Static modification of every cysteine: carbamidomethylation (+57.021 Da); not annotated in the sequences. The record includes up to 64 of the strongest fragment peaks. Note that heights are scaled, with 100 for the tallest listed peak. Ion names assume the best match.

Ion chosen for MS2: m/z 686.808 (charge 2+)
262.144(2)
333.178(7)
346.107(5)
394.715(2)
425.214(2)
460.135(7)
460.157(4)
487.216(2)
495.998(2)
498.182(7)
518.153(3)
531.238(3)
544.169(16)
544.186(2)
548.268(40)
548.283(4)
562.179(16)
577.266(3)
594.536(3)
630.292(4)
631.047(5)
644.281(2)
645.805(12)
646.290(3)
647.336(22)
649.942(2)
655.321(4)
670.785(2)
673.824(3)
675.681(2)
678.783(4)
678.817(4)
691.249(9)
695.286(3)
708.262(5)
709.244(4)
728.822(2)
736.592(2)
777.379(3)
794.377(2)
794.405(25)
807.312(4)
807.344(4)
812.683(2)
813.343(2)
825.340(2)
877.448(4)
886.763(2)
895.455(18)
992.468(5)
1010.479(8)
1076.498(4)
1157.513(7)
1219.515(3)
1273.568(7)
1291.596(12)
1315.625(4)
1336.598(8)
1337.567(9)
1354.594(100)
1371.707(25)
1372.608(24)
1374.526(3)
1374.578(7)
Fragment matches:
333.178  y3 +ADK
548.268  y5 +SQ
647.336  y6 +V
794.405  y7 +F
895.455  y8 +T
1010.479  y9 +D
1157.513  y10 +M(+15.99)
825.340  b7
531.238  y5-NH3
777.379  y7-NH3
877.448  y8-H2O
992.468  y9-H2O
346.107  b3-NH3
562.179  b5-NH3
708.262  b6-H2O
709.244  b6-NH3
1372.608  precursor
Suggested sequence: QSM(+15.99)DTFVSQADK
ID confidence: almost certain, 99%
Competing matches: none found
Calculated monoisotopic mass: 1371.5976 Da | Bonds covered: 7 of 11 | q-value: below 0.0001 | Neutral mass: 1371.601 Da | Order not shown by the fragments: Q1-S2, S8-Q9, A10-K12

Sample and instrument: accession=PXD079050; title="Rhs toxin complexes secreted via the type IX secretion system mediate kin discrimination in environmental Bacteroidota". The sample derives from Chryseobacterium nematophagum. The study asks how Rhs toxin complexes (RtnA, RtnB, RtnC) of Chryseobacterium nematophagum are secreted and whether secretion depends on the type IX secretion system. Culture supernatant proteins (secretomes) from wild type and a T9SS mutant were compared by label-free proteomics, three replicates each. Digestion of the proteins employed trypsin. Instrument of acquisition: timsTOF HT.